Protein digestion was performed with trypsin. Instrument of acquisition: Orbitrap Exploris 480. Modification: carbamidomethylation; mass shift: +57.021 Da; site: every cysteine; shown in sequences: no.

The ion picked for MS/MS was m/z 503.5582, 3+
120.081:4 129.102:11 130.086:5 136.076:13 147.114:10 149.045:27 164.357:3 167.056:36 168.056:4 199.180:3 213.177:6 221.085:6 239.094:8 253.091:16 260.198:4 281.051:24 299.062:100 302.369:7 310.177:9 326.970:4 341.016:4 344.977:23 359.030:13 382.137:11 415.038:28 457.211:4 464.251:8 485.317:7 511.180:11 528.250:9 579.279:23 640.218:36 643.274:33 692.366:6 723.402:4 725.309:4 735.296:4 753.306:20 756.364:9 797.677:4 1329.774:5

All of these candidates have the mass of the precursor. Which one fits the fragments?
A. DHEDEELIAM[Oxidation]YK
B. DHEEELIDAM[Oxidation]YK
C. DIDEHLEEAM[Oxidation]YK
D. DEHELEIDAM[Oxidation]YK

Selected: B, DHEEELIDAM[Oxidation]YK. Matched b and y ion counts: 6 for A, 11 for B, 4 for C and 9 for D.

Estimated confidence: very strong
Labelled peaks:
129.102 y1-H2O
130.086 y1-NH3
136.076 imm Y
147.114 y1
253.091 b2
310.177 y2
382.137 b3
457.211 y3
464.251 y4-CH4SO
511.180 b4
528.250 y4
579.279 y5-CH4SO
640.218 b5
643.274 y5
692.366 y6-CH4SO
725.309 a6
735.296 b6-H2O
753.306 b6
756.364 y6